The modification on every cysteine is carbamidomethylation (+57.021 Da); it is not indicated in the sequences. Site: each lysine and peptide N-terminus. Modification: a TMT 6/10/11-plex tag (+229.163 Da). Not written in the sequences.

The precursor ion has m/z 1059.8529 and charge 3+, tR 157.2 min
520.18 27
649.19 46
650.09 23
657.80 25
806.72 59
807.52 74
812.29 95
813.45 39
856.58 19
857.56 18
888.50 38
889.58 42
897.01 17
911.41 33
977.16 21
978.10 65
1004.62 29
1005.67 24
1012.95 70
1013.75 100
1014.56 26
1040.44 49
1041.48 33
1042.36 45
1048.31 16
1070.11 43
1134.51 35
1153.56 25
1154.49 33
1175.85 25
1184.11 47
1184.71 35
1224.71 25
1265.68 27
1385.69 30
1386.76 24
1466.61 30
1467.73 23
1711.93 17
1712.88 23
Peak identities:
520.18 y4
649.19 y5 +E
812.29 y6 +Y
911.41 y7 +V
1040.44 y8 +E
1153.56 y9 +I
1224.71 y10 +A
1466.61 y12 +NQ
897.01 y15 2+ +NLV
888.50 b6
657.80 b10 2+
1385.69 b11 +A
806.72 b13 2+ +NL
1711.93 b14 +V
856.58 b14 2+
1012.95 b17 2+ +NQA
1134.51 b19 2+ +IE
650.09 y5 M+1
813.45 y6 M+1
1041.48 y8 M+1
1386.76 b11 M+1
1467.73 y12 M+1
1712.88 b14 M+1
Putative peptide: SLEQSNPEEAANLVNQAIEVYETEDR
P(correct): 90%
Lower-ranked matches: none
Mods: only the fixed ones; Elemental formula: C131[13C]4H214N35[15N]O52; Calculated mass: 3176.5312 Da; Intensity explained: 55%; Bonds covered: 12 of 25; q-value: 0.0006; Source protein: Inositol 5-phosphatase 1 (PAPYR_5966, A0ABQ8UG99); Position in protein: 273-298; Species: Paratrimastix pyriformis; Measured neutral mass: 3176.537 Da; Residues the ladder does not order: S1-N6, P7-A10, N12-L13, N15-Q16, T23-R26

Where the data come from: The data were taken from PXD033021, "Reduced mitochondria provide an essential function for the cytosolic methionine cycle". The sample was taken from Paratrimastix pyriformis. Sample conditions: material: cells; tmt channels: differential centrifugation subcellular fractions (LOPIT). The peptides come from proteins digested with trypsin. Instrument: Orbitrap Fusion; fragmentation: CID. The fragment scans are low resolution (about ±0.5 m/z).